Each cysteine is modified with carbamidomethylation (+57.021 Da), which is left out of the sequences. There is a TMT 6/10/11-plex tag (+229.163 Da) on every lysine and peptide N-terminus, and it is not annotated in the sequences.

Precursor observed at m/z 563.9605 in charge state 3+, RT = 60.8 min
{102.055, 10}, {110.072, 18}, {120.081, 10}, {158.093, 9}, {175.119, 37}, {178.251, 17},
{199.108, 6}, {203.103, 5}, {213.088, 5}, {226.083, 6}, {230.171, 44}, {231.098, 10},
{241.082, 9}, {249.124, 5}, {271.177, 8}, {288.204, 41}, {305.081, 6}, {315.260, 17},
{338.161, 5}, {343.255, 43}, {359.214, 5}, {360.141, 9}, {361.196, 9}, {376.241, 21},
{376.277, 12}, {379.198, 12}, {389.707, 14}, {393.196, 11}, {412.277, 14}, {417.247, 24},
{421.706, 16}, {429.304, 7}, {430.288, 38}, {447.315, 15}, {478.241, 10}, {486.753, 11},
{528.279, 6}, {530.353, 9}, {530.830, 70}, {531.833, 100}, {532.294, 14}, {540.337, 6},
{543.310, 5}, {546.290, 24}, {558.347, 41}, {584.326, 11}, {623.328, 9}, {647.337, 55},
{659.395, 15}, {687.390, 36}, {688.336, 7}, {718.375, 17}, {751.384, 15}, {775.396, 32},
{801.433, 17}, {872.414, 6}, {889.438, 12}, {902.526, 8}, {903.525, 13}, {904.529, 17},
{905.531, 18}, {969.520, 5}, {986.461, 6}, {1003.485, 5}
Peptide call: ISQENNGATEEIR, probability 0.99
Modified residues: only the fixed ones
Chemical formula: C66[13C]4H117N20[15N]O27
Monoisotopic mass: 1688.8532 Da
Bonds covered: 12 of 12
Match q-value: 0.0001
From protein: Methyl-accepting chemotaxis sensory transducer (Dhaf_4543, B8FWP6)
Location: 454-466
Order taken from the database: none
Peak assignments:
175.119 y1
288.204 y2
417.247 y3
546.290 y4
647.337 y5
718.375 y6
775.396 y7
889.438 y8
1003.485 y9
343.255 b1
430.288 b2
558.347 b3
687.390 b4
801.433 b5
158.093 y1-NH3
271.177 y2-NH3
528.279 y4-H2O
379.198 y7-H2O^2
872.414 y8-NH3
986.461 y9-NH3
412.277 b2-H2O
540.337 b3-H2O
315.260 a1
530.353 a3
659.395 a4
203.103 TE-CO internal
213.088 TE-H2O internal
231.098 TE internal
360.141 TEE internal
102.055 immonium E
230.171 cleaved tag

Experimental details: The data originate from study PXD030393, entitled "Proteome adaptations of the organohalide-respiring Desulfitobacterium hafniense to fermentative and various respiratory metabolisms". Taxon: Desulfitobacterium hafniense DCB-2. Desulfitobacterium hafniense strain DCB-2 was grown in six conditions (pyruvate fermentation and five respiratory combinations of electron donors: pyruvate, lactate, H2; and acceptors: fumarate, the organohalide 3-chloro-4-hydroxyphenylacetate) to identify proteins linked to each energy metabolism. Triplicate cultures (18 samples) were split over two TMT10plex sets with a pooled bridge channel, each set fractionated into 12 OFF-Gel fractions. Experimental condition: strain: DCB-2; material: cells; extract: OFF-Gel peptide fraction; fraction: 01. Digest: trypsin. Acquired on Orbitrap Fusion Lumos with HCD.